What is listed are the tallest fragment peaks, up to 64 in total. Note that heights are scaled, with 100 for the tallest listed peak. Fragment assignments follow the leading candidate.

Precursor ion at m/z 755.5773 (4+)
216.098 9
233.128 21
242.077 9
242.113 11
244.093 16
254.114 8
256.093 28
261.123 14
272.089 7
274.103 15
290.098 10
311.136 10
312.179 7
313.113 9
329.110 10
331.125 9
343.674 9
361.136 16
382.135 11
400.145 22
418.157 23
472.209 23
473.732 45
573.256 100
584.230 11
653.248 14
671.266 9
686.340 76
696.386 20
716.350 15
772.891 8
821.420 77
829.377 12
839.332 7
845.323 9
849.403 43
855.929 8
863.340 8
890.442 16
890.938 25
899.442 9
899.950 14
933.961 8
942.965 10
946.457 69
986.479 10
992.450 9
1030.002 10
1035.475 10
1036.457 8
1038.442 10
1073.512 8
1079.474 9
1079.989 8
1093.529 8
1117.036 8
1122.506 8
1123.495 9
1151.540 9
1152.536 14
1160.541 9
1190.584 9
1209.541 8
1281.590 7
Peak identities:
| m/z | ion |
|---|---|
| 312.179 | y2 +HR |
| 472.209 | y3 +C[+57.0215] |
| 573.256 | y4 +T |
| 686.340 | y5 +I |
| 343.674 | y5++ |
| 849.403 | y6 +Y |
| 946.457 | y7 +P |
| 473.732 | y7++ |
| 1093.529 | y8 +F |
| 1190.584 | y9 +P |
| 772.891 | y12++ +PRT |
| 821.420 | y13++ +P |
| 1035.475 | y17++ |
| 1122.506 | y19++ +SS |
| 1209.541 | y21++ +SS |
| 274.103 | b3 +ASD |
| 361.136 | b4 +S |
| 418.157 | b5 +G |
| 863.340 | b10 |
| 855.929 | y14-H3PO4++ |
| 899.442 | y15-H3PO4++ |
| 942.965 | y16-H3PO4++ |
| 986.479 | y17-H3PO4++ |
| 1030.002 | y18-H3PO4++ |
| 1073.512 | y19-H3PO4++ |
| 1117.036 | y20-H3PO4++ |
| 1160.541 | y21-H3PO4++ |
| 256.093 | b3-H2O |
| 400.145 | b5-H2O |
| 584.230 | b7-H2O |
| 671.266 | b8-H2O |
| 845.323 | b10-H2O |
| 233.128 | int. PY-CO |
| 242.113 | int. SGP |
| 261.123 | int. PY |
| 272.089 | int. SDS-H2O |
| 290.098 | int. SDS |
| 696.386 | int. PPRTPF |
| 899.950 | y15-H3PO4++ M+1 |
Top candidate: ASDSGPSSSSSSSSS[+79.9663]PPRTPFPYITC[+57.0215]HR (95%)
Modified residues: phosphorylation on S15 and carbamidomethylation on C26; Chemical formula: C122H188N37O49PS; Monoisotopic mass: 3018.2815 Da; Backbone bonds with an ion: 17 of 27; From protein: Drebrin (Dbn1, Q9QXS6); Taxon: Mus musculus; Order not shown by the fragments: A1-D3, P6-S7, S12-S15, P17-T19, H27-R28

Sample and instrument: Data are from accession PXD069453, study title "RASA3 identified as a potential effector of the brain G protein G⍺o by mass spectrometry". The sample analysed here came from Mus musculus. Recorded for this sample: material: whole brain lysate immunoprecipitate; treatment: control IgG IP; extract: gel plug in-gel tryptic digest. enzyme=trypsin. MS/MS acquired on Q Exactive Plus.